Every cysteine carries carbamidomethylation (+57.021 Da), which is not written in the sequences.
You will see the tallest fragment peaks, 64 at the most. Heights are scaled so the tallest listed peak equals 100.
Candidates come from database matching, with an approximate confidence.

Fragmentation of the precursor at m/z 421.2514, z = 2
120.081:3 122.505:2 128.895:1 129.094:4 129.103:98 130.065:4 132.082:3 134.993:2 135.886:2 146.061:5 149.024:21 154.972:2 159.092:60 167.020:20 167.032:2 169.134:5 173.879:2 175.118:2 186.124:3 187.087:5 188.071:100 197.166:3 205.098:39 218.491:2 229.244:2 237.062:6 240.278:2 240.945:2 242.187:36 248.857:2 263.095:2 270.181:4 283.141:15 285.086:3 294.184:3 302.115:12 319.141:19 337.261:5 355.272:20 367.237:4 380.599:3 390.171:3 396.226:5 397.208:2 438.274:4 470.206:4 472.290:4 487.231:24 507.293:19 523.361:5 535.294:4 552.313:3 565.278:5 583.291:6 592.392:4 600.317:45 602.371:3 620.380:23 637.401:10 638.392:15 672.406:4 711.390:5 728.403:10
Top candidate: LKLPANW - confident, 99%
Precursor mass error: +2.9 ppm | Source protein: Pre-mRNA-splicing factor SYF2 (SYF2, O95926) | Protein positions: 62-68 | Protein's organism: Homo sapiens
Assignments:
120.081 3 ?
122.505 2 ?
128.895 1 ?
129.094 4 ?
129.103 98 ?
130.065 4 ?
132.082 3 ?
134.993 2 ?
135.886 2 ?
146.061 5 ?
149.024 21 ?
154.972 2 ?
159.092 60 imm. W
167.020 20 ?
167.032 2 ?
169.134 5 ?
173.879 2 ?
175.118 2 ?
186.124 3 ?
187.087 5 y1-H2O+
188.071 100 ?
197.166 3 ?
205.098 39 y1+
218.491 2 ?
229.244 2 ?
237.062 6 ?
240.278 2 ?
240.945 2 ?
242.187 36 b2+
248.857 2 ?
263.095 2 ?
270.181 4 ?
283.141 15 internal-PAN
285.086 3 ?
294.184 3 ?
302.115 12 y2-NH3+
319.141 19 y2+
337.261 5 b3-H2O+
355.272 20 b3+
367.237 4 ?
380.599 3 ?
390.171 3 ?
396.226 5 internal-LPAN
397.208 2 ?
438.274 4 ?
470.206 4 y4-NH3+
472.290 4 ?
487.231 24 y4+
507.293 19 ?
523.361 5 b5+
535.294 4 ?
552.313 3 ?
565.278 5 ?
583.291 6 y5-NH3+
592.392 4 ?
600.317 45 y5+
602.371 3 ?
620.380 23 b6-NH3+
637.401 10 b6+
638.392 15 ?
672.406 4 ?
711.390 5 y6-NH3+
728.403 10 y6+

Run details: Taxon: Homo sapiens. The peptide ions were fragmented by HCD.